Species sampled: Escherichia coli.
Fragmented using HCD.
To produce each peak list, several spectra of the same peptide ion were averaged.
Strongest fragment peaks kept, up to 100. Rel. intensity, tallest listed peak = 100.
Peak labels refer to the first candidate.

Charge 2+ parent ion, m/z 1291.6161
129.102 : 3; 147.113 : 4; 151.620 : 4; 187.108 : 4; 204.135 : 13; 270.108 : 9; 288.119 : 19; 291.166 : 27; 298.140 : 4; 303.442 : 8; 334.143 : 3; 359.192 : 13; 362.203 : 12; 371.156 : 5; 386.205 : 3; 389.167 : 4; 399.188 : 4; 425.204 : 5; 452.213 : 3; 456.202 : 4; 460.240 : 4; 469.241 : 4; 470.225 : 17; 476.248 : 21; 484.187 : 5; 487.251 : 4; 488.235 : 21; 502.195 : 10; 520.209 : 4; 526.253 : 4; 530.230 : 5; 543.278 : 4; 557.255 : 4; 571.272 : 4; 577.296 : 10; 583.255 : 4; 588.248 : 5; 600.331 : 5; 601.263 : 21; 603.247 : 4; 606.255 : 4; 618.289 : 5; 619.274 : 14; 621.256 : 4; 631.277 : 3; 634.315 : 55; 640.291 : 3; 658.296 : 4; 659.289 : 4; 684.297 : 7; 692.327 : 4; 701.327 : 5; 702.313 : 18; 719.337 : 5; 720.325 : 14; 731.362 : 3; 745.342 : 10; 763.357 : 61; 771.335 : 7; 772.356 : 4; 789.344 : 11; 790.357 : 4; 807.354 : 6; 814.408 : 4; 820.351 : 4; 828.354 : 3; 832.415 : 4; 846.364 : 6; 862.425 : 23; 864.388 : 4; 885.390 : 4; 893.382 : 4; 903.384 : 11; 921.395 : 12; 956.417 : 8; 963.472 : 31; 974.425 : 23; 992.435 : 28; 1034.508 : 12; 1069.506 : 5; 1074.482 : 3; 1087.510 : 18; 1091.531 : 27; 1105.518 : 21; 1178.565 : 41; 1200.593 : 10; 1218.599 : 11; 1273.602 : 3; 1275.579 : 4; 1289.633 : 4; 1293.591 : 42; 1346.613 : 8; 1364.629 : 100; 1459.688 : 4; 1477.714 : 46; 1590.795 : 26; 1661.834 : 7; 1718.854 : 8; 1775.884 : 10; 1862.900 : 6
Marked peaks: 1364.629 [y15], 763.357 [y8], 634.315 [y7], 1477.714 [y16], 1293.591 [y14], 1178.565 [y13], 963.472 [y10], 992.435 [b11], 1091.531 [y12], 291.166 [y3], 1590.795 [y17], 974.425 [b11-H2O], 862.425 [y9], 1105.518 [b12], 601.263 [b6-H2O], 488.235 [b5], 476.248 [y5], 288.119 [b3], 1087.510 [b12-H2O], 702.313 [b7-H2O], 470.225 [b5-H2O], 619.274 [b6], 720.325 [b7], 204.135 [y2], 362.203 [y4], 1034.508 [y11], 921.395 [b10], 789.344 [b8-H2O], 1218.599 [b13], 903.384 [b10-H2O], 1775.884 [y20], 745.342 [y8-H2O], 1200.593 [b13-H2O], 577.296 [y6], 270.108 [b3-H2O], 1718.854 [y19], 1346.613 [y15-H2O], 1661.834 [y18], 846.364 [b9-H2O], 807.354 [b8], 1862.900 [y21], 1275.579 [y14-H2O], 460.240 [a5], 790.357 [b8-H2O iso1], 187.108 [y2-NH3], 147.113 [y1], 1289.633 [b14], 692.327 [a7], 129.102 [y1-H2O], 334.143 [int(TMT)]
Assignment: ATDVTMTSGGALIADSGATVEGTNASGK
Confidence in the match: 98%
Close rivals: none
Calculated mass: 2581.2177 Da
Share of listed intensity explained: 80%
Backbone bonds with an ion: 24 of 27
Stretches of unproven order: A1-D3, V4-T5